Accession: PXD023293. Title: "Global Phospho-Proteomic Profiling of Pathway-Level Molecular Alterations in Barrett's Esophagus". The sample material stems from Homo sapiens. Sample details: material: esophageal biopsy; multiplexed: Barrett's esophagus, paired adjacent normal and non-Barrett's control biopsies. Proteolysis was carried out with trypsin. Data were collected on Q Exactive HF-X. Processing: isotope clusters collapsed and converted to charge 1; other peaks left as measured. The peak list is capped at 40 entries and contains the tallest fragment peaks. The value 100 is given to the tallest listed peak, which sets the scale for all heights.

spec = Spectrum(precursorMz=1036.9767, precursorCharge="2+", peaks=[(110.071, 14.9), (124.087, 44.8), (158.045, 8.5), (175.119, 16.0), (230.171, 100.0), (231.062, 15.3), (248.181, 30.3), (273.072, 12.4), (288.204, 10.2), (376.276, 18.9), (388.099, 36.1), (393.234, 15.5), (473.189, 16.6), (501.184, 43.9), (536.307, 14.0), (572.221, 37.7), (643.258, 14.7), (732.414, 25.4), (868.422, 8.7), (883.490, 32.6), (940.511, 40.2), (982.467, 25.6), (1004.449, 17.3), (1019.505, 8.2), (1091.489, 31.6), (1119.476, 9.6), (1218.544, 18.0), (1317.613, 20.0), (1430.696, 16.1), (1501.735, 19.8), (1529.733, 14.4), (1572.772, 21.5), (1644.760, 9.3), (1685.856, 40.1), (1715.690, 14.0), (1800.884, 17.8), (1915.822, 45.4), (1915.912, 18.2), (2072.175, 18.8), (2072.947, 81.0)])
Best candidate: [TMT6plex]-M[Oxidation]DLMIDC[Carbamidomethyl]QPPAMSYR (0.35); alternatively [TMT6plex]-MDLM[Oxidation]IDC[Carbamidomethyl]QPPAMSYR (0.20); alternatively something else (0.45)
Peak identities under the best match: y1 +R at 175.119; y9-18 at 1091.489; precursor at 2072.947; whole tag at 230.171